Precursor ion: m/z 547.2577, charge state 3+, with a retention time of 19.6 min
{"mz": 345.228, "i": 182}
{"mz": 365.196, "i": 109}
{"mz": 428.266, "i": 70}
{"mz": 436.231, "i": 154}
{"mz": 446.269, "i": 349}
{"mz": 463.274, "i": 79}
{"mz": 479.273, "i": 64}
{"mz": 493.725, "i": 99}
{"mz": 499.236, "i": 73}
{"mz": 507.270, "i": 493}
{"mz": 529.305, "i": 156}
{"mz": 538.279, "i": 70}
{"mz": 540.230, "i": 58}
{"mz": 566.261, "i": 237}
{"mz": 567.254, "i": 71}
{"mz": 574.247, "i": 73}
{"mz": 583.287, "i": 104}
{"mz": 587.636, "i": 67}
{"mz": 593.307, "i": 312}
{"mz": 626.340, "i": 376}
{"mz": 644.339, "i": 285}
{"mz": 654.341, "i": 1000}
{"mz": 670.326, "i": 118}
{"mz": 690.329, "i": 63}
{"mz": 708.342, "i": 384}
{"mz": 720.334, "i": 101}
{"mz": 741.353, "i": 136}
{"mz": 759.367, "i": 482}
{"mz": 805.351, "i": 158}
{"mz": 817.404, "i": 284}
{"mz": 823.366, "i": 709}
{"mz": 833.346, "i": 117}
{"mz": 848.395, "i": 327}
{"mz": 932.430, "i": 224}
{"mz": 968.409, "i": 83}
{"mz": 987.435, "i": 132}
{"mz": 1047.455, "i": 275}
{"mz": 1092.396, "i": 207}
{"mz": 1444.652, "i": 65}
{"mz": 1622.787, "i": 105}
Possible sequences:
* GVHAAAFYDDM[Oxidation]TLGR: secure, 99%
Chemical formula: C71H106N20O23S; Theoretical neutral mass: 1638.7460 Da; Intensity explained: 74%; Cleavages seen: 9 of 14; Measured neutral mass: 1638.751 Da; Peptide ends: one end was not made by the enzyme; Residues whose order the peaks leave open: G1-A4, L13-R15
Matched peaks: y3 +LGR (345.228), y4 +T (446.269), y5 +M[Oxidation] (593.307), y6 +D (708.342), y7 +D (823.366), y8^2 +Y (493.725), y9^2 +F (567.254), b4 (365.196), b5 +A (436.231), b6 +A (507.270), b7 +F (654.341), b8 +Y (817.404), b9 +D (932.430), b10 +D (1047.455), y4-18 (428.266), y6-64 (644.339), y6-18 (690.329), y7-64 (759.367), y7-18 (805.351), y8-18 (968.409), a6 (479.273), a7 (626.340)

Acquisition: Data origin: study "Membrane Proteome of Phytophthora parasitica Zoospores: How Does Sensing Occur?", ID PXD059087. The sample analysed here came from Phytophthora nicotianae. Recorded for this sample: material: zoospore flagella membrane fraction; time: zoospore stage; medium: V8 liquid medium, then 2% water agar for 7 days, zoospores released in water; extract: membrane-enriched (Mem-PER), SDS-PAGE gel band in-gel tryptic digest. For digestion, trypsin was used. The instrument in this experiment was timsTOF Pro.